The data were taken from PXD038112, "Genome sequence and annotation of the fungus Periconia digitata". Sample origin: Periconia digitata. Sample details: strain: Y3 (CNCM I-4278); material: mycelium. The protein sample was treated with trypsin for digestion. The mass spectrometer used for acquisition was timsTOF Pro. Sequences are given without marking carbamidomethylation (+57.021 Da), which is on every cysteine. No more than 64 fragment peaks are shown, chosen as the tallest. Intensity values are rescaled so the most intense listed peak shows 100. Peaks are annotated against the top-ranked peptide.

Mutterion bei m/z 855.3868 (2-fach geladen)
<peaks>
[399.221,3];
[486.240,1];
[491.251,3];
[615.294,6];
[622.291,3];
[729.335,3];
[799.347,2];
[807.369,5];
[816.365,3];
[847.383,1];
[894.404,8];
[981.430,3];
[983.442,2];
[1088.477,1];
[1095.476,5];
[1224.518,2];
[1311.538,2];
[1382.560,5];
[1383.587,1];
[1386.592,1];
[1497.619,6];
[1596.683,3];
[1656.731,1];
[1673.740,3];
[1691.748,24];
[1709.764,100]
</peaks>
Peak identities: 399.221 = b4, 491.251 = y4, 615.294 = b6, 622.291 = y5, 729.335 = b7, 799.347 = b8-NH3, 807.369 = y7, 816.365 = b8, 894.404 = y8, 981.430 = y9, 1088.477 = b11, 1095.476 = y10, 1224.518 = y11, 1311.538 = y12, 1497.619 = y14, 1596.683 = y15, 1709.764 = precursor
Best candidate: IVDASENSSGQMNTTR, 0.99
Elemental formula: C66H112N22O29S; Theoretical neutral mass: 1708.7686 Da; Error: -5.6 ppm; Explained intensity: 80%; Bond coverage: 10 of 15; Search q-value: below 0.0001; Protein: Major facilitator superfamily (MFS) profile domain-containing protein (PDIGIT_LOCUS11142, A0A9W4UL78); Position in protein: 21-36; Species: Periconia digitata; Observed mass: 1708.759 Da